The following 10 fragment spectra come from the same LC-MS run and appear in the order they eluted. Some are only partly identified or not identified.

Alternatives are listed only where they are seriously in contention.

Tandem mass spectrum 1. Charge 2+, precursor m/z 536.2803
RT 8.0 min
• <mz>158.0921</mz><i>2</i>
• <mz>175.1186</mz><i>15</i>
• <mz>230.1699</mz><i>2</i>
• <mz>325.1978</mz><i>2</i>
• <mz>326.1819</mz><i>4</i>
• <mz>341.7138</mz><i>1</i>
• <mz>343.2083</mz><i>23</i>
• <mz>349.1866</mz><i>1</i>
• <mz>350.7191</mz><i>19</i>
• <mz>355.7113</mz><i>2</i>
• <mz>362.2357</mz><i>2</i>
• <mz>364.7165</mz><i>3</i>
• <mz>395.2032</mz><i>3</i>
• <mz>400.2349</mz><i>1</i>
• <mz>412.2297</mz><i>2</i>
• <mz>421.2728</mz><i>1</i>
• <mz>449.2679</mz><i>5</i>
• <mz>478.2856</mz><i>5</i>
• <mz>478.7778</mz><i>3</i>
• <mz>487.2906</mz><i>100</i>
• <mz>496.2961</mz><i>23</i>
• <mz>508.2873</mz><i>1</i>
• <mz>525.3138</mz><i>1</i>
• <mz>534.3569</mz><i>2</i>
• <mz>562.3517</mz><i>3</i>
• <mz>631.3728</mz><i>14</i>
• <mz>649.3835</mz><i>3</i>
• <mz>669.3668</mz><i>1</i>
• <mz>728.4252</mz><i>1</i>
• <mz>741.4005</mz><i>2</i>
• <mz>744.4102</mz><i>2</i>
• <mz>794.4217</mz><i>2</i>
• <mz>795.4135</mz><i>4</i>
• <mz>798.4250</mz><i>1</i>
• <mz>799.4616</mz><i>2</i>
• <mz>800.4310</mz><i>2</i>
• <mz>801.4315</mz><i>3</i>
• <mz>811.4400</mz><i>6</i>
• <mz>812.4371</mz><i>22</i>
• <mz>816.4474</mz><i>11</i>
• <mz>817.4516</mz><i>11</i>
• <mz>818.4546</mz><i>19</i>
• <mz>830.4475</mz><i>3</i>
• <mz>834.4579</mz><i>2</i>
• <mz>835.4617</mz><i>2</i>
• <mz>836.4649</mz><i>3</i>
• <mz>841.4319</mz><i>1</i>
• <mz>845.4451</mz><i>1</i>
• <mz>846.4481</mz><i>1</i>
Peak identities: 175.12 [y1 +R], 343.21 [y3 +PA], 362.24 [b1 +(tmtpro)-G], 449.27 [b2 +S], 562.35 [b3 +L], 158.09 [y1-NH3], 325.20 [y3-H2O], 326.18 [y3-NH3], 412.23 [y4-H3PO4], 525.31 [y5-H3PO4], 631.37 [b4-H3PO4], 728.43 [b5-H3PO4], 799.46 [b6-H3PO4], 421.27 [a2], 534.36 [a3], 487.29 [prec-H3PO4++]
Putative peptide: (tmtpro)-GSLS(ph)PAR
Reliability: fairly confident, 85%
Alternative assignments: other - doubtful, 15%

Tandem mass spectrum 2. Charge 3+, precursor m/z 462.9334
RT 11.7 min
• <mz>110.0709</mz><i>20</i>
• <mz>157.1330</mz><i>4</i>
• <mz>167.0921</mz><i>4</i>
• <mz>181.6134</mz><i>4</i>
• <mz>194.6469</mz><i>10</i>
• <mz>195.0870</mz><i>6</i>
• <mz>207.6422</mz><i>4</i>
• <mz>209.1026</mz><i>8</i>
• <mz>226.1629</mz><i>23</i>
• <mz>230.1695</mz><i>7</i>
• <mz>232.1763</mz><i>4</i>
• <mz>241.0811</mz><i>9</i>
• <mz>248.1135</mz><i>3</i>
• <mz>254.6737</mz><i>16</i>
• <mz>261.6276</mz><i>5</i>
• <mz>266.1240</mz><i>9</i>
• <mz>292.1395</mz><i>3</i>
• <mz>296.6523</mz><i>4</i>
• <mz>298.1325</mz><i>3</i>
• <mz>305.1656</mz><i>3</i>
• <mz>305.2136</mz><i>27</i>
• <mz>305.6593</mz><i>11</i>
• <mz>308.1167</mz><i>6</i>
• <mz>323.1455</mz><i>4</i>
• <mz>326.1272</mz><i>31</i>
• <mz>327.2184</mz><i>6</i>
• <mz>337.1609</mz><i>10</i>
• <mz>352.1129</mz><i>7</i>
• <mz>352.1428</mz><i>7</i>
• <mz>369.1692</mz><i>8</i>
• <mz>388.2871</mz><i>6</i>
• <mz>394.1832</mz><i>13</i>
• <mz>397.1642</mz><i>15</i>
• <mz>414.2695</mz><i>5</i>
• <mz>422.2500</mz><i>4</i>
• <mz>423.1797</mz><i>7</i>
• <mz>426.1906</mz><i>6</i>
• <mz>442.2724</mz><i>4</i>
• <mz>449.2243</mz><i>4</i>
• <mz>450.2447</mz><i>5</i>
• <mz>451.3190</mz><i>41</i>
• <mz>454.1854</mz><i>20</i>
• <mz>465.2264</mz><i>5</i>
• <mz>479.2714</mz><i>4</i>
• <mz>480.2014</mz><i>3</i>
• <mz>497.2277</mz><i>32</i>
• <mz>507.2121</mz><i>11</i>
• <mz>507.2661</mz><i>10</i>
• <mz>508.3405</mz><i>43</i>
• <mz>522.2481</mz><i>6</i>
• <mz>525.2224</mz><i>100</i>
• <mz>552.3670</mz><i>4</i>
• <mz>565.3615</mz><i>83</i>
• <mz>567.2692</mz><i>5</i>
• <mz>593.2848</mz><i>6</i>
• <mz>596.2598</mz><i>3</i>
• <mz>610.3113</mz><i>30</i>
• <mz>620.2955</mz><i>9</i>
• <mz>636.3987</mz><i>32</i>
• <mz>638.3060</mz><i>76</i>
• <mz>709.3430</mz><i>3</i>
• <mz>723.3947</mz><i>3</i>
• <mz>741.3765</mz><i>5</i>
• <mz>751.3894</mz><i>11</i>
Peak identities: none
Putative peptide: unassigned

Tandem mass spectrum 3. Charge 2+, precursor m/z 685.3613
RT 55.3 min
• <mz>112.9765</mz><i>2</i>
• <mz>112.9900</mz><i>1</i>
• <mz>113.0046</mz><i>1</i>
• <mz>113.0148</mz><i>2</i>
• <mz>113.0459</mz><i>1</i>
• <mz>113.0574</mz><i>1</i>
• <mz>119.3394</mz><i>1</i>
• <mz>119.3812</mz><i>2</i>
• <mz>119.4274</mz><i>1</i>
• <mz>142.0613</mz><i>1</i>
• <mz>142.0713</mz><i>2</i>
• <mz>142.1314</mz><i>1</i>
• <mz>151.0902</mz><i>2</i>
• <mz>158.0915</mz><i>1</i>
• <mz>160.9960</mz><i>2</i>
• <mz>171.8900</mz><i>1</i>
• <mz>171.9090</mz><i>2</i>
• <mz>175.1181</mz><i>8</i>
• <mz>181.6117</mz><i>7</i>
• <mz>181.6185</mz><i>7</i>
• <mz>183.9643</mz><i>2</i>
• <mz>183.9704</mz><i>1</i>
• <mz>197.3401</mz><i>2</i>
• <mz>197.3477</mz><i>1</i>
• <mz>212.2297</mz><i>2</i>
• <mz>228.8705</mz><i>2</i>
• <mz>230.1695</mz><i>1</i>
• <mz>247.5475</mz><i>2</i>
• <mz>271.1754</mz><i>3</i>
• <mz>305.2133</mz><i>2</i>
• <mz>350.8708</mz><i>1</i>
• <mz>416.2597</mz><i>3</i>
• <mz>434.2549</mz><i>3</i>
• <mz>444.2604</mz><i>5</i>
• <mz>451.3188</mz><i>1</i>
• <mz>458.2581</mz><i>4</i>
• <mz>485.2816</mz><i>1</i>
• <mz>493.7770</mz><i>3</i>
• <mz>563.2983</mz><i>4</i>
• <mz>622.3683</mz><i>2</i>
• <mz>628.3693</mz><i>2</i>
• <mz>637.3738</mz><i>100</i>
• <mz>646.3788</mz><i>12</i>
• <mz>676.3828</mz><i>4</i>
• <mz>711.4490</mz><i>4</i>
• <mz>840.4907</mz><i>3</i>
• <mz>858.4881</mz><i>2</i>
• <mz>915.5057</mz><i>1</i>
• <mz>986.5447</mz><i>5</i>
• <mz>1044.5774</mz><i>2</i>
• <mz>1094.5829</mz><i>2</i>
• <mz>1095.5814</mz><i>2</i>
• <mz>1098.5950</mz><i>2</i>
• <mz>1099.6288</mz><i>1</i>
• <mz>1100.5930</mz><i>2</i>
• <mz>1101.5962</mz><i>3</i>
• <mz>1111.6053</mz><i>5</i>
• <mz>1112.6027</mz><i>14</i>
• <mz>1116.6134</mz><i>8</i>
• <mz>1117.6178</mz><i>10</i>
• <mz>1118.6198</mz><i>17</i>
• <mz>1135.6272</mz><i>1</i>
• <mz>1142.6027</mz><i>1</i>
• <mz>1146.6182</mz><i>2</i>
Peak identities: 175.12 [y1 +R], 676.38 [y5], 434.25 [b1 +(tmtpro)-E], 563.30 [b2 +E], 158.09 [y1-NH3], 271.18 [y2-NH3], 305.21 [tag ion]
Putative peptide: (tmtpro)-EEMLQM(ox)IR
Reliability: doubtful, 35%
Alternative assignments: (tmtpro)-EEM(ox)LQMIR - doubtful, 10%; other - tentative, 55%

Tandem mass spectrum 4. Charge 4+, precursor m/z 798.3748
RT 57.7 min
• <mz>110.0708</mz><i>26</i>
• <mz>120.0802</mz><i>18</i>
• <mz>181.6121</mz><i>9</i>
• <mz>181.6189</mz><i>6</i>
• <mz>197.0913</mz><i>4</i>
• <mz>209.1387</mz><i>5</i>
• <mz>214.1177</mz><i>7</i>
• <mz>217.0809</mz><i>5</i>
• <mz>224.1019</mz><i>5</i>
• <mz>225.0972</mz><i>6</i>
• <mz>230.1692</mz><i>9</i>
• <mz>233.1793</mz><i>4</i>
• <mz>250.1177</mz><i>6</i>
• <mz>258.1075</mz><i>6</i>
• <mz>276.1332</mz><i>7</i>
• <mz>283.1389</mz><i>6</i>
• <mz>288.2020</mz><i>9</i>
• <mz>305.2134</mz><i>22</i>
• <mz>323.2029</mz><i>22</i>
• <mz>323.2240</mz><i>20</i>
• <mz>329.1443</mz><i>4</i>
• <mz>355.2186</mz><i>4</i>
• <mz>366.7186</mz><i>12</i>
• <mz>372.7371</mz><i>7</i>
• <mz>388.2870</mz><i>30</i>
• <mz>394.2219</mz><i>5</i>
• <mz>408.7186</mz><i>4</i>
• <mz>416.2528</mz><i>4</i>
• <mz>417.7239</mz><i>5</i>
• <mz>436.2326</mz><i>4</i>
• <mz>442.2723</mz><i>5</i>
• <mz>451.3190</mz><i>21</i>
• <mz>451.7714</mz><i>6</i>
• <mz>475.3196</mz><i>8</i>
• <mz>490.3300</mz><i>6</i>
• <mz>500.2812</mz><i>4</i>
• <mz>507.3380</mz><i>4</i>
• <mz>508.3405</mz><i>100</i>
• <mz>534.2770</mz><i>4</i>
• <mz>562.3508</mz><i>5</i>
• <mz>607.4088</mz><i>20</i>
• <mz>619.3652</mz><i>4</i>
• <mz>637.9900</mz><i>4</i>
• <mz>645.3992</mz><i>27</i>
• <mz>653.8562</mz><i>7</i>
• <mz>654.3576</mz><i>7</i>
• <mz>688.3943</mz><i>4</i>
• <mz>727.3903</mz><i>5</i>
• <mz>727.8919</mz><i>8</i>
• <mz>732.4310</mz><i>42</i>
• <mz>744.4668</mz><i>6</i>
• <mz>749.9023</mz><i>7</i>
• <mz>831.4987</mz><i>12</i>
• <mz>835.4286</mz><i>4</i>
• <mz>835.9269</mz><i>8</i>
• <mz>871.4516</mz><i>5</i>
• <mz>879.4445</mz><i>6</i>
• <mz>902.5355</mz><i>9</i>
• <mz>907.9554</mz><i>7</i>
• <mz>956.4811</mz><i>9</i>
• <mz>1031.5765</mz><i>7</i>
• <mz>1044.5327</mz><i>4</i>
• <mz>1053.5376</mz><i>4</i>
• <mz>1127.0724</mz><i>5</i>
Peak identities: none
Putative peptide: none found

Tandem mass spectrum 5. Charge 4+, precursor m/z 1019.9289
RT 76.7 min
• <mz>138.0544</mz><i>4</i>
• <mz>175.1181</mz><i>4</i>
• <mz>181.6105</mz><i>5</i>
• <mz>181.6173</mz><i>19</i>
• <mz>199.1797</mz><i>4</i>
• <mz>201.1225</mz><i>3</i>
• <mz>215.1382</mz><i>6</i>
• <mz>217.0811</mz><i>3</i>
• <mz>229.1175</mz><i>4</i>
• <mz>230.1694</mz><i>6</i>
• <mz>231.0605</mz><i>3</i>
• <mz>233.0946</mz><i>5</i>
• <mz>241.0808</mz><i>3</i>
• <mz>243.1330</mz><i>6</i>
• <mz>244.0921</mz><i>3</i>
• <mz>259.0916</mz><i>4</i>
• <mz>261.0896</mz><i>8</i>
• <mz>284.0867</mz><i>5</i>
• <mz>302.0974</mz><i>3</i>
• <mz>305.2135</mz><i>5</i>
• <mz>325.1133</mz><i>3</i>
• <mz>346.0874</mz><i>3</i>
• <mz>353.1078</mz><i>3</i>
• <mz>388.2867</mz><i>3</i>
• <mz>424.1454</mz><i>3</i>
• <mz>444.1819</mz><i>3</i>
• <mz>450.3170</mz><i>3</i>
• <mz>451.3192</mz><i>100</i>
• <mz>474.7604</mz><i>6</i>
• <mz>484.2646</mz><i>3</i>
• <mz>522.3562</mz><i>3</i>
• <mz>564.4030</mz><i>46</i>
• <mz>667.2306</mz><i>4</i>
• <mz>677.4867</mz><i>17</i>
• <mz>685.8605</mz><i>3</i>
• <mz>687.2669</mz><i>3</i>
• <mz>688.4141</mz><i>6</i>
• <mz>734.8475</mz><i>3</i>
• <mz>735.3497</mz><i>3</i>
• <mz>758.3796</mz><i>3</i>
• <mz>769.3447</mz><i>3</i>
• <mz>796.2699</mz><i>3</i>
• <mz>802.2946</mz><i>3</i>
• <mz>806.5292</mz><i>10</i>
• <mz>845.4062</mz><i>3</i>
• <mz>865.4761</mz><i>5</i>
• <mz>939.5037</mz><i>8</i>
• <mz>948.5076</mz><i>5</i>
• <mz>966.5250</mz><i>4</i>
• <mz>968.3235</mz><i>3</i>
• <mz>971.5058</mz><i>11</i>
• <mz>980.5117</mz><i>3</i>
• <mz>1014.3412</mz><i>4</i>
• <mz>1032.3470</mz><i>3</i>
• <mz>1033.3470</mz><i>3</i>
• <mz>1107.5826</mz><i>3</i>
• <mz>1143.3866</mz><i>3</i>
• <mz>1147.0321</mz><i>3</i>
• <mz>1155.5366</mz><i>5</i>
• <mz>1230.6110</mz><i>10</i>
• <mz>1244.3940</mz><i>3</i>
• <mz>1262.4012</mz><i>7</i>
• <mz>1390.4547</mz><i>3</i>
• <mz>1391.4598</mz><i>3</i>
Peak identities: none
Putative peptide: unassigned

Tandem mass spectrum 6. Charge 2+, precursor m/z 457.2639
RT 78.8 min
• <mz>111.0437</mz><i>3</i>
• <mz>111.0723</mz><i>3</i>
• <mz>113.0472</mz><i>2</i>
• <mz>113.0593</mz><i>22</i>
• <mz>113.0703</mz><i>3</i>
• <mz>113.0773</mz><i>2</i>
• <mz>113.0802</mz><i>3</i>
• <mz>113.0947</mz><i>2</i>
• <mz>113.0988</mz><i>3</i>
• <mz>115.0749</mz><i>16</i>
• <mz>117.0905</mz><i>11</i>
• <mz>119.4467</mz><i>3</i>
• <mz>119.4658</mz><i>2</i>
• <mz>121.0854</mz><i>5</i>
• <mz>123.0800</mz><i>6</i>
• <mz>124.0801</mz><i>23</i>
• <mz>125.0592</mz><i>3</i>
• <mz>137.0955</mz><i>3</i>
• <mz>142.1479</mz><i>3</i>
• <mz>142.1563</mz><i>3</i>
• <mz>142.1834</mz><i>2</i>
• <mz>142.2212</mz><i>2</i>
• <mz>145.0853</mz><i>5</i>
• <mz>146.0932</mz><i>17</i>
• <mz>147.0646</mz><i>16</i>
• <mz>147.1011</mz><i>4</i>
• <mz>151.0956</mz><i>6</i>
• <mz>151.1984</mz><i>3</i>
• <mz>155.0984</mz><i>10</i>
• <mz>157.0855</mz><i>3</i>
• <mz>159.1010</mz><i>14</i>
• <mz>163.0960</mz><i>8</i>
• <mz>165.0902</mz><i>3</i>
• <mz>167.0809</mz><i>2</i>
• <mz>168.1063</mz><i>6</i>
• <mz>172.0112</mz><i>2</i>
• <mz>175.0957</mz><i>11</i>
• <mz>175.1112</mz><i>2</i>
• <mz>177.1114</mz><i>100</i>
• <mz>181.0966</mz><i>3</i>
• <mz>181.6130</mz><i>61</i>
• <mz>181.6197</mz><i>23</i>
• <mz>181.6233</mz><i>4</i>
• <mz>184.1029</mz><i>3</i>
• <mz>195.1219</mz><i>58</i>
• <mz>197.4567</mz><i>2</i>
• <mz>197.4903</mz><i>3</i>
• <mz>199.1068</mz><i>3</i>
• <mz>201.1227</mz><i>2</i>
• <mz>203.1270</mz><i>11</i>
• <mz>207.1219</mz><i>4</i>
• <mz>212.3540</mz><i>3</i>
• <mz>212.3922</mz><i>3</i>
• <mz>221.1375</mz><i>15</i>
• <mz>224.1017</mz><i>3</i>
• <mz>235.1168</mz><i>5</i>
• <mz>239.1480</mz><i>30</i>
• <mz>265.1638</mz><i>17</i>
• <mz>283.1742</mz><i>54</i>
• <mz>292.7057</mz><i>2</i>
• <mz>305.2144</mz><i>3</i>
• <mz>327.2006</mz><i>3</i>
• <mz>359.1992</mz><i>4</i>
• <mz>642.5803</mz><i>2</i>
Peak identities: none
Putative peptide: no confident match

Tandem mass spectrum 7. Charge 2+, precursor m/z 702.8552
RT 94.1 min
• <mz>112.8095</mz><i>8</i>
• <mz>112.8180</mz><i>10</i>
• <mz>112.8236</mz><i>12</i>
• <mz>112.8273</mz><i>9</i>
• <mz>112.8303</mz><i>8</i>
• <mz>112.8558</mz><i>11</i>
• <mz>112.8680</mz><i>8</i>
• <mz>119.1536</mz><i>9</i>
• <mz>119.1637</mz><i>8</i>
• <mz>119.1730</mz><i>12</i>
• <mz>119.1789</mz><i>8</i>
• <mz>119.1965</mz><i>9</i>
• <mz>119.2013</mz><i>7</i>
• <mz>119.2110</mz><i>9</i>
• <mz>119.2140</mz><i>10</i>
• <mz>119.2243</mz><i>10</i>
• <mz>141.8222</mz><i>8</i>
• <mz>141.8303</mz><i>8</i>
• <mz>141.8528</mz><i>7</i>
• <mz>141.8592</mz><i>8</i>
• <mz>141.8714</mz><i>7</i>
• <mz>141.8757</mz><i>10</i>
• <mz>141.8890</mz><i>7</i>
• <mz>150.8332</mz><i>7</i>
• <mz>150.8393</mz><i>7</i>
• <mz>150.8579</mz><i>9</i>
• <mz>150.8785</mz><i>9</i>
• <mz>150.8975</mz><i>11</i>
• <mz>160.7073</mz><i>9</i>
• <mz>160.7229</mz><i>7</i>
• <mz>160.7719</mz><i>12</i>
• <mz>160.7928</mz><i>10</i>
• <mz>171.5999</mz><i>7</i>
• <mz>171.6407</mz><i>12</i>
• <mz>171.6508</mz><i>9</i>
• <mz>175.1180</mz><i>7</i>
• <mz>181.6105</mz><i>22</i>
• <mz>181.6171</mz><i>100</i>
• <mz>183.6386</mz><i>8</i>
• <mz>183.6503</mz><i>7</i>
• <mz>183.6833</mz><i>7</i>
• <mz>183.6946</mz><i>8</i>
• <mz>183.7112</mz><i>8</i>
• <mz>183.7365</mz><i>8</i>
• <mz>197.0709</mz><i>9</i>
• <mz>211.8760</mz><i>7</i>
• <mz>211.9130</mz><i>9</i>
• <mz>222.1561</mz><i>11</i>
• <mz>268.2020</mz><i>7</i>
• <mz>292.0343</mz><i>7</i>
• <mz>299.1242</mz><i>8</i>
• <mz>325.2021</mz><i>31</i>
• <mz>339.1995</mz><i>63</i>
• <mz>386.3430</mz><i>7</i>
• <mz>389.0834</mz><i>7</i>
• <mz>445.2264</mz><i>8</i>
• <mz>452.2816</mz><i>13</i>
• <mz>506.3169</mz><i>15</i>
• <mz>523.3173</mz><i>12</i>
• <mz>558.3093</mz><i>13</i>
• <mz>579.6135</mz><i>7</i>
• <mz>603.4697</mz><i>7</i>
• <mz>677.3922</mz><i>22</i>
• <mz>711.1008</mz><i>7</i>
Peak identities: none
Putative peptide: unidentified

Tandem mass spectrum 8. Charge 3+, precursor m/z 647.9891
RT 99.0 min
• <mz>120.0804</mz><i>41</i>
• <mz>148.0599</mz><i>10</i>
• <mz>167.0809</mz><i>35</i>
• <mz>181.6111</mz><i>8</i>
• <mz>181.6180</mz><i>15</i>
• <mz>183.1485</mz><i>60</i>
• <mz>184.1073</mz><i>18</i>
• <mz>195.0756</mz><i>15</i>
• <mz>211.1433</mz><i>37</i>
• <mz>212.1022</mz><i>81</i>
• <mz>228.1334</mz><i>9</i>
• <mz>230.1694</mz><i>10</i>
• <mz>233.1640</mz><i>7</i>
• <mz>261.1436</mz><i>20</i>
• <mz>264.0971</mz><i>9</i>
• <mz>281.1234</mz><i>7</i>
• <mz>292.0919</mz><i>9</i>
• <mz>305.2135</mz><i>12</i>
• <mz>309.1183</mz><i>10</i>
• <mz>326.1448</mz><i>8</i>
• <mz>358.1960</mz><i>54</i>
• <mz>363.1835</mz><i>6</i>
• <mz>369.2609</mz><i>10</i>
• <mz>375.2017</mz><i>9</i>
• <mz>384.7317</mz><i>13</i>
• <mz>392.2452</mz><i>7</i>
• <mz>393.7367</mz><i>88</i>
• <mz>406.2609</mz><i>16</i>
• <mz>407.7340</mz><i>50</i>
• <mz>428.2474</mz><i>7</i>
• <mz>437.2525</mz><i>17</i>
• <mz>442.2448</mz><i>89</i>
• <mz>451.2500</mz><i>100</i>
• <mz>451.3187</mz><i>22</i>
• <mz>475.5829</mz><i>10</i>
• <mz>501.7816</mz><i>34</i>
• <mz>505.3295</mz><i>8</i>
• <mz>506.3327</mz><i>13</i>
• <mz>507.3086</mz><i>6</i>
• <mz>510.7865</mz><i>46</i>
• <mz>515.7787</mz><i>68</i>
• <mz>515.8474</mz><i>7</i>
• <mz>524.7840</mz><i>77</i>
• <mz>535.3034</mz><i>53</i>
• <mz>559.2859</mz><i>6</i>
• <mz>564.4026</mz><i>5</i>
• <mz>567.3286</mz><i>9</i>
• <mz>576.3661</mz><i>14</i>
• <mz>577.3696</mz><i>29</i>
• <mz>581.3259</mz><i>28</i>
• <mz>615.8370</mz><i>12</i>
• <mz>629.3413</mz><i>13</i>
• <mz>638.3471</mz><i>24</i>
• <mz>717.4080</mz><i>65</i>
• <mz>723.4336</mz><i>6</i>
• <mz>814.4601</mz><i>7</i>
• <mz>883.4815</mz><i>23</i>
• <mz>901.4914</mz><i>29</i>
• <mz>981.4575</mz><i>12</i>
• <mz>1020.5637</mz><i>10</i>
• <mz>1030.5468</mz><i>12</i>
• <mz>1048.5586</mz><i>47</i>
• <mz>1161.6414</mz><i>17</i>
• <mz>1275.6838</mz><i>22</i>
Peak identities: none
Putative peptide: none found

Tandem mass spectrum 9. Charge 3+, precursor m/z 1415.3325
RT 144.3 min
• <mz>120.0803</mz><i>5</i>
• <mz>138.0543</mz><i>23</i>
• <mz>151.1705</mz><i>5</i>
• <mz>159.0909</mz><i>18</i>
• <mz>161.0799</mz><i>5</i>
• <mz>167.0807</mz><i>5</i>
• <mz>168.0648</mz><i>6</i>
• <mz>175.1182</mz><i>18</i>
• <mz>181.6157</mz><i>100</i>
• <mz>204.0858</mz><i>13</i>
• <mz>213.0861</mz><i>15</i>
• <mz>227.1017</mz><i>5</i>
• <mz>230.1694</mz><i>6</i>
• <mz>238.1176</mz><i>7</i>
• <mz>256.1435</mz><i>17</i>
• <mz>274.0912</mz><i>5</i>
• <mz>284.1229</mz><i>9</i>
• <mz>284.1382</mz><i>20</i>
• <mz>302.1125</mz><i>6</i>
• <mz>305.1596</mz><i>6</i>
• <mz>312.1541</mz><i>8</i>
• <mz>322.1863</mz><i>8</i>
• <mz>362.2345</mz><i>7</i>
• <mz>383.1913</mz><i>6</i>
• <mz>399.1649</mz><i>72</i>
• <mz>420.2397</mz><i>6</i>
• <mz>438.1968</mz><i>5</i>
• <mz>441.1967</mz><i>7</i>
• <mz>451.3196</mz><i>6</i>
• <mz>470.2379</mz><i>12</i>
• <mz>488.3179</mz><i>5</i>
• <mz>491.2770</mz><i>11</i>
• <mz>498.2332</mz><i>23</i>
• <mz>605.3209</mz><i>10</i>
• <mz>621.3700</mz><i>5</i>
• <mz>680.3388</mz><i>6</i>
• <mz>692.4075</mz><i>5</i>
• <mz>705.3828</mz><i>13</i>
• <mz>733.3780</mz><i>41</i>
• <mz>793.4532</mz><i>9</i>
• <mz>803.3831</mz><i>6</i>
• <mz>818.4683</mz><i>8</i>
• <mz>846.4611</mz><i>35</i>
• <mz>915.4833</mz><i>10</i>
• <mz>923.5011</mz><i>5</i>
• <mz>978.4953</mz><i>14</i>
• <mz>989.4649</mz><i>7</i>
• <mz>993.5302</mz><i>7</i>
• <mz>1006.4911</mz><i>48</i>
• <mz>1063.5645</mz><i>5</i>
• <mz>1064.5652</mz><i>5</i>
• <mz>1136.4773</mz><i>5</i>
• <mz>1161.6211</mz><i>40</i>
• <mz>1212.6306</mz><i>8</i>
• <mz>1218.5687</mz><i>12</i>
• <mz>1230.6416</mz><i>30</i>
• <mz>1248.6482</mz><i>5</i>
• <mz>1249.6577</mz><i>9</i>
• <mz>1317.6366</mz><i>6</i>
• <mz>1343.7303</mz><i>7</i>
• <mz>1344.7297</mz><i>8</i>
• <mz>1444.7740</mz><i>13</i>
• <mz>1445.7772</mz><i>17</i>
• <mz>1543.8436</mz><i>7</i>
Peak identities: none
Putative peptide: unassigned

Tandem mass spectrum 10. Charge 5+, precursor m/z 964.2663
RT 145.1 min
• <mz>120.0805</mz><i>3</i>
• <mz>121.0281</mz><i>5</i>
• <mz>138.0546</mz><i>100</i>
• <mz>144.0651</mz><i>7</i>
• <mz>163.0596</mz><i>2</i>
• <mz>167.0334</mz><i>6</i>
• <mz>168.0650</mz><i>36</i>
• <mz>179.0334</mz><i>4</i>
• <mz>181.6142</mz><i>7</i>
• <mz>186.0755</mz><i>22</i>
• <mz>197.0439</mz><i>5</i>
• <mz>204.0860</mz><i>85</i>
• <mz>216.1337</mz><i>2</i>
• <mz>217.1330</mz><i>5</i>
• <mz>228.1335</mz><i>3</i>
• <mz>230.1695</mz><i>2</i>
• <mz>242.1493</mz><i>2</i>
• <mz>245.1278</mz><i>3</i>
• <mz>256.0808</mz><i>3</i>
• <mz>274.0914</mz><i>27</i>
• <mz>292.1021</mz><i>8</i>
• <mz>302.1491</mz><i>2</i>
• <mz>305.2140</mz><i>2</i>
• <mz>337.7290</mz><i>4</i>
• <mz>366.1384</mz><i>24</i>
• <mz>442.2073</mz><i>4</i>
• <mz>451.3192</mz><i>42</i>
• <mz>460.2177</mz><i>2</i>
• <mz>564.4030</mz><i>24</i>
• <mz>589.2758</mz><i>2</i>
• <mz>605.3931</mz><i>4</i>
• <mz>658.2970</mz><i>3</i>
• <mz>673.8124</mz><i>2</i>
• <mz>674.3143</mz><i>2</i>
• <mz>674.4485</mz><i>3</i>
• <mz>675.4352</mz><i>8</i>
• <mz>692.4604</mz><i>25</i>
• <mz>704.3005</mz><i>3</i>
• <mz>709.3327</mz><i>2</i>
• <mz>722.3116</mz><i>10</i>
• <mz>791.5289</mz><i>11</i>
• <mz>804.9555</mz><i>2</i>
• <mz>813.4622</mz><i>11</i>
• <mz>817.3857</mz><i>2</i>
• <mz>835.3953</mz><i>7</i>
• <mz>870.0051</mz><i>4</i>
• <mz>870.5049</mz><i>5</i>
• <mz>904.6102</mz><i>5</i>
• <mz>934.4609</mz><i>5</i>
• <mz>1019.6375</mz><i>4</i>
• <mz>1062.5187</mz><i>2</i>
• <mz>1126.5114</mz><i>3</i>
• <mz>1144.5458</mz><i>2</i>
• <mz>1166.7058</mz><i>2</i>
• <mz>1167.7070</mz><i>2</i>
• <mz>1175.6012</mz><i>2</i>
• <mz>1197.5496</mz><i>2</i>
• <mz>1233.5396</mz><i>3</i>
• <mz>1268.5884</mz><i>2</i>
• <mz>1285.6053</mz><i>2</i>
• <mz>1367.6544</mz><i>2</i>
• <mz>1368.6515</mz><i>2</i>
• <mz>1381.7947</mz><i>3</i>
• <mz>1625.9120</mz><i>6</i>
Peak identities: none
Putative peptide: no reliable match

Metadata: The sample derives from Homo sapiens. Recorded for this sample: strain: RPE1; material: cells; tmt mix: wild type and Cdh1 mutant, barasertib and untreated. Digestion protease: trypsin. The mass spectrometer used was Orbitrap Eclipse, with HCD as the fragmentation method.